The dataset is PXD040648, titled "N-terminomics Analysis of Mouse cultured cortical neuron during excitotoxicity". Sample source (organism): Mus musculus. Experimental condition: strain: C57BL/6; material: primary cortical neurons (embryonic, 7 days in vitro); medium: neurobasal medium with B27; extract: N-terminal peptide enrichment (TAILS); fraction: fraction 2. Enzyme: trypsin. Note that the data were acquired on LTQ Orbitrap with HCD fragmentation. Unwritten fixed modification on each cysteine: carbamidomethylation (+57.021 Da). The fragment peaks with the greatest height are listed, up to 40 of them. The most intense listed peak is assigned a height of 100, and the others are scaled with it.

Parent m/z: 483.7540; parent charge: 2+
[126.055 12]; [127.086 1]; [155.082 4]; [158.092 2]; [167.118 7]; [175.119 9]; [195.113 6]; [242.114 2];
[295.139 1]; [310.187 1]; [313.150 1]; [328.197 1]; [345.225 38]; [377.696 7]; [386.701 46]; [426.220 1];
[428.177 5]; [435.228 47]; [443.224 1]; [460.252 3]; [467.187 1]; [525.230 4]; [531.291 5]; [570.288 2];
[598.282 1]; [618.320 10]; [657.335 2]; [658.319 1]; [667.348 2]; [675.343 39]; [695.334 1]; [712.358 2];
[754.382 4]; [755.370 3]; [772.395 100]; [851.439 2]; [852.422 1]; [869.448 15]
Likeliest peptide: PPPGSADGLR (secure, 99%)
Theoretical neutral mass: 965.4930 Da; Share of listed intensity explained: 94%; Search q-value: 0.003; Order not fixed by the main ion series: G8-L9
Fragment assignments: {"int. PG-CO": 127.086, "int. PG": 155.082, "y1-NH3": 158.092, "a2": 167.118, "y1": 175.119, "b2": 195.113, "int. PGS": 242.114, "int. PGSA": 313.150, "y3-NH3": 328.197, "y3": 345.225, "y8-H2O 2+": 377.696, "y8 2+": 386.701, "y9-H2O 2+": 426.220, "int. PGSAD": 428.177, "y9 2+": 435.228, "y4-NH3": 443.224, "y4": 460.252, "int. PPGSAD": 525.230, "y5": 531.291, "y6": 618.320, "y7-H2O": 657.335, "y7-NH3": 658.319, "y7": 675.343, "y8-H2O": 754.382, "y8-NH3": 755.370, "y8": 772.395, "y9-H2O": 851.439, "y9-NH3": 852.422, "y9": 869.448}